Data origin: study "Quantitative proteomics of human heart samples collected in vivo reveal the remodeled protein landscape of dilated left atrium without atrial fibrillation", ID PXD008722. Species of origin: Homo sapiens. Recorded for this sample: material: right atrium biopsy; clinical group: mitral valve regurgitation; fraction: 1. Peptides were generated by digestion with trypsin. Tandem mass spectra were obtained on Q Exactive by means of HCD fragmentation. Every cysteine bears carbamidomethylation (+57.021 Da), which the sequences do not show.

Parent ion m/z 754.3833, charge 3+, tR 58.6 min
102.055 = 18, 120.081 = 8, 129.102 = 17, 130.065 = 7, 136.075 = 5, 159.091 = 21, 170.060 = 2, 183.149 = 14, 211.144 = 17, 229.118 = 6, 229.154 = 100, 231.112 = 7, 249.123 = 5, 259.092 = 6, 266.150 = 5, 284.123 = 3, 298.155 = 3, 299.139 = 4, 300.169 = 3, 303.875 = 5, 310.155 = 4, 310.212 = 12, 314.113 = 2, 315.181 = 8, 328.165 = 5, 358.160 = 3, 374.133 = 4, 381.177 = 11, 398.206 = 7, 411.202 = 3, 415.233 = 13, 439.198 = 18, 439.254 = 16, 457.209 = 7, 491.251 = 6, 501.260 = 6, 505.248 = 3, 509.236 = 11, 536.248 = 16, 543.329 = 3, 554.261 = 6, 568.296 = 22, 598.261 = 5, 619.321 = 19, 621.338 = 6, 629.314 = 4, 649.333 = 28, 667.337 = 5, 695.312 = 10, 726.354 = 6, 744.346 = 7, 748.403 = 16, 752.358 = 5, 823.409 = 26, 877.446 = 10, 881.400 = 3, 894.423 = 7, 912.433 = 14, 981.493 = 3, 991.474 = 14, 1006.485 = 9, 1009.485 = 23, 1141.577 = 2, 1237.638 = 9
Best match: none found
Observed mass: 2260.128 Da